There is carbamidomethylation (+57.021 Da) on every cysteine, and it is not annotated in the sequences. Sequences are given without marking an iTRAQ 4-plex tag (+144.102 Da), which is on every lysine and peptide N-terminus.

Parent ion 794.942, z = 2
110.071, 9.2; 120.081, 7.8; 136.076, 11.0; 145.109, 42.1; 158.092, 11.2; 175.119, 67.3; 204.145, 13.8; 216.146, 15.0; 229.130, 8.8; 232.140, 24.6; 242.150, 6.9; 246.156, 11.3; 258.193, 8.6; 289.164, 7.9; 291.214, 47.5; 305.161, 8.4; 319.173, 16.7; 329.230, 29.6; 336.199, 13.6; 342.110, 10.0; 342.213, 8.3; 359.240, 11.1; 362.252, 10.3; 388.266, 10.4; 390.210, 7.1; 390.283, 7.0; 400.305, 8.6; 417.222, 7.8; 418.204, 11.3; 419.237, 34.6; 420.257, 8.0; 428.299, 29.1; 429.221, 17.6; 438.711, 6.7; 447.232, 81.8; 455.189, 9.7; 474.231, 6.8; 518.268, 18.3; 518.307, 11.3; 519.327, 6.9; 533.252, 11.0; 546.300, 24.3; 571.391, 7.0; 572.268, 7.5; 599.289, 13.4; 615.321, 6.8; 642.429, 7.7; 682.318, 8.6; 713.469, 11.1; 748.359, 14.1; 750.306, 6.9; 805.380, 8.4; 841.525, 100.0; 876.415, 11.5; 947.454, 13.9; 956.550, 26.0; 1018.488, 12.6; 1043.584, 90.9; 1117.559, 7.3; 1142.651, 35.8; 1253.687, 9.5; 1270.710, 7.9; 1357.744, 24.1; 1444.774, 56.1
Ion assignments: y9 841.525, y11 1043.584, b3 447.232, y1 175.119, whole tag 145.109, y12 1142.651, a3 419.237, y10 956.550, b1 232.140, b4 546.300, y14 1357.744, b3-H2O 429.221, b2 319.173, b6 748.359, b9 947.454, a1 204.145, b10 1018.488, b8 876.415, y2 246.156, a4 518.307, y1-NH3 158.092, y3 359.240, y7 713.469, y13-NH3 1253.687, y2-NH3 229.130, b7 805.380, y3-NH3 342.213, y13 1270.710, y6 642.429, b11 1117.559, y5 571.391, internal AAV 242.150, b5-H2O 615.321
Peptide matches:
1. SSQVSDGAAAVLLAR (confidence 99%)
Elemental formula: C64[13C]3H117N20[15N]O23
Matched intensity: 65%
Cleavages seen: 14 of 14
Termini: one end was not made by the enzyme

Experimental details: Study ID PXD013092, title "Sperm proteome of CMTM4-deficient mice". The sample was prepared from Mus musculus. Sample conditions: material: sperm; itraq mix: Cmtm4 knockout and wild type. Digestion enzyme: trypsin. Acquisition was done on Q Exactive.